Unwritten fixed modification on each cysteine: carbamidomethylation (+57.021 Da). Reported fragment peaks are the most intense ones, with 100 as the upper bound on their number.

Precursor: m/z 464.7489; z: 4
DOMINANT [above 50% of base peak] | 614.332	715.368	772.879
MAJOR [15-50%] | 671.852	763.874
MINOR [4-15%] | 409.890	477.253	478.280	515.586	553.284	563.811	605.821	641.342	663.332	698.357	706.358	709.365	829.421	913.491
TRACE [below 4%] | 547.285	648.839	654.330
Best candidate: VVIDSN(+0.98)TGRSKGYGFVR, probability 99%
Chemical formula: C81H130N24O26
Calculated mass: 1854.9588 Da
Mass error: +4.1 ppm
Neutral mass: 1854.966 Da
Fragment assignments:
409.89 → y11^3
477.25 → y13^3
478.28 → y4
515.59 → y14^3
553.28 → y15^3
563.81 → y10^2
605.82 → y11-NH3^2
614.33 → y11^2
641.34 → y5
663.33 → y12-NH3^2
671.85 → y12^2
698.36 → y6
706.36 → y13-H2O^2
709.37 → b14-H2O^2
715.37 → y13^2
763.87 → y14-H2O^2
772.88 → y14^2
829.42 → y15^2
913.49 → y8

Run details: Material from Arabidopsis thaliana was analysed. Experimental condition: material: rosette leaf, StrepTactin affinity eluate. Digestion protease: trypsin. Analysis was carried out on Q Exactive.